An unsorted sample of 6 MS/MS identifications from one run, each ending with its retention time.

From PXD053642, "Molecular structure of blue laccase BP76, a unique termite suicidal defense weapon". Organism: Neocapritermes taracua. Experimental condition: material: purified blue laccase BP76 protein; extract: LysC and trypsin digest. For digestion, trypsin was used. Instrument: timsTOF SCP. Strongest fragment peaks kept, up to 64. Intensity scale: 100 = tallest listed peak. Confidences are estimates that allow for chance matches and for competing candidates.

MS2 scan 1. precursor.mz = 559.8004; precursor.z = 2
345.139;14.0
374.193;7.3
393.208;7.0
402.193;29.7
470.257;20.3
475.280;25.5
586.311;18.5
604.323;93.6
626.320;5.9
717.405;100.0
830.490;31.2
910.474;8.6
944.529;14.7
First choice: SSNLLETNLK [99%]
Interpreted peaks: 717.41 y6 | 604.32 y5 | 830.49 y7 | 402.19 b4 | 475.28 y4 | 470.26 int(NLLE) | 586.31 y5-H2O | 944.53 y8
Retention time: 44.0 min

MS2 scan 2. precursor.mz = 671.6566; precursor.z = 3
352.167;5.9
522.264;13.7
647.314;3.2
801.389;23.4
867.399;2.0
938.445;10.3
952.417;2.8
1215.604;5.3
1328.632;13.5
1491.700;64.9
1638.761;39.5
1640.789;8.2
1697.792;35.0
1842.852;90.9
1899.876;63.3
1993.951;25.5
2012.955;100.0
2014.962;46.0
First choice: LGFGFYNYLHGPNPFNR [99%]
Interpreted peaks: 2012.96 p | 1842.85 y15 | 1491.70 y12 | 1899.88 y16 | 1638.76 y13 | 801.39 y7 | 522.26 b5 | 1328.63 y11 | 938.45 y8 | 647.31 y5
Retention time: 48.3 min

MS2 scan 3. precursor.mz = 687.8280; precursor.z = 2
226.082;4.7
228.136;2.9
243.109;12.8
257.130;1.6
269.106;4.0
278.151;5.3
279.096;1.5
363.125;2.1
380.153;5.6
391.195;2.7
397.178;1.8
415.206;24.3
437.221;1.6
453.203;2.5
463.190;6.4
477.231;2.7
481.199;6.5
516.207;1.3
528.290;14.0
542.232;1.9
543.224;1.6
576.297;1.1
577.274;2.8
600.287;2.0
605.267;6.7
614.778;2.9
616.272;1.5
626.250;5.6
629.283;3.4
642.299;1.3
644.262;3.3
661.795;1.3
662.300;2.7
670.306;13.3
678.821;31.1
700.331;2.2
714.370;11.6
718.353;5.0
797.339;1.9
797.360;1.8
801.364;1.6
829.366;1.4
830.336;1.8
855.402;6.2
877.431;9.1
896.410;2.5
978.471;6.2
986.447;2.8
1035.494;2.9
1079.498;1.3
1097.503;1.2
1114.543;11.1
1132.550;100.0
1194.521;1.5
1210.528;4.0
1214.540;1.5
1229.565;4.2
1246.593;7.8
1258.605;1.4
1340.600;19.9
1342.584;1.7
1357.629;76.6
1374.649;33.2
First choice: QNPGTYWIHMK [99%]
Interpreted peaks: 1132.55 y9 | 1374.65 p | 678.82 p-H2O²⁺ | 415.21 y3 | 528.29 y4 | 243.11 b2 | 714.37 y5 | 1114.54 y9-H2O | 877.43 y6 | 1246.59 y10 | 605.27 int(PGTYW) | 481.20 b5-NH3 | 978.47 y7 | 380.15 b4-NH3 | 278.15 y2 | 718.35 int(PGTYWI) | 226.08 b2-NH3 | 1229.57 y10-NH3 | 269.11 int(HM) | 1210.53 b10-H2O | 644.26 b6-NH3 | 1035.49 y8 | 614.78 b10²⁺ | 600.29 int(YWIH) | 397.18 b4 | 830.34 b7-NH3 | 829.37 b7-H2O | 1079.50 b9-H2O | 1097.50 b9
Retention time: 28.4 min

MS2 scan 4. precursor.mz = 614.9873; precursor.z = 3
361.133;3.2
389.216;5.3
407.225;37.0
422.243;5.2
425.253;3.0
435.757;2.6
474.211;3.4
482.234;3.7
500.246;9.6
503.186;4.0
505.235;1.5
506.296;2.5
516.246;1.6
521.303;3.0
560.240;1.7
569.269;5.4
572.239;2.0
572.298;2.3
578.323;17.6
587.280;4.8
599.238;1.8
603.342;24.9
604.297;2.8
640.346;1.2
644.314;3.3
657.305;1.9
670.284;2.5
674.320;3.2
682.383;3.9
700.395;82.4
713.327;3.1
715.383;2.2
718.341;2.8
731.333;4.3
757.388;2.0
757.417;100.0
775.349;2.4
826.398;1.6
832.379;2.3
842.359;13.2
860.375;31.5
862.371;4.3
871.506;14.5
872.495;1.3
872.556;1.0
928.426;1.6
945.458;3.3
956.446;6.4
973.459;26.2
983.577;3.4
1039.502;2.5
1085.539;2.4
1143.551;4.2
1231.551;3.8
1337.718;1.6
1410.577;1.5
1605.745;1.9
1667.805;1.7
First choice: GPTMLSSGQ[+0.9840]LIGPPVPYK [99%]
Interpreted peaks: 757.42 y7 | 700.40 y6 | 407.23 y3 | 860.38 b9 | 973.46 b10 | 603.34 y5 | 842.36 b9-H2O | 500.25 b5 | 956.45 b10-NH3 | 569.27 b6-H2O | 389.22 y3-H2O | 587.28 b6 | 731.33 b8 | 1143.55 b12 | 482.23 b5-H2O | 983.58 y9 | 945.46 a10 | 361.13 int(SSGQ[+0.9840]) | 674.32 b7 | 713.33 b8-H2O | 435.76 y8²⁺ | 506.30 y4 | 832.38 a9
Retention time: 40.3 min

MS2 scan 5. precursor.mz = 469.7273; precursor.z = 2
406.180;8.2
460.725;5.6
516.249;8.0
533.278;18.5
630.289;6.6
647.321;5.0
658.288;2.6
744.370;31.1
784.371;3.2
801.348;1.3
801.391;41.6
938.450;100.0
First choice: HGPNPFNR [99%]
Interpreted peaks: 938.45 p | 801.39 y7 | 744.37 y6 | 533.28 y4 | 406.18 b4 | 516.25 y4-NH3 | 630.29 y5-NH3 | 460.73 p-H2O²⁺ | 647.32 y5 | 784.37 y7-NH3
Retention time: 15.8 min

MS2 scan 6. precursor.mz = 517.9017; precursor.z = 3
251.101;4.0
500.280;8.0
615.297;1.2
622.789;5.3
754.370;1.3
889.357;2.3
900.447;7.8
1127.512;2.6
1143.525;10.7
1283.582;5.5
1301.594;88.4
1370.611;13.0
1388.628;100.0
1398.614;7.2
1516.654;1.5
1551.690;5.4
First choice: YSGTNEERN[+0.9840]EVPR [98%]
Interpreted peaks: 1388.63 y12 | 1301.59 y11 | 1370.61 y12-H2O | 1143.53 y9 | 500.28 y4 | 900.45 y7 | 1283.58 y11-H2O | 1551.69 p | 622.79 y10²⁺ | 251.10 b2 | 754.37 y6-NH3 | 615.30 y5
Retention time: 14.4 min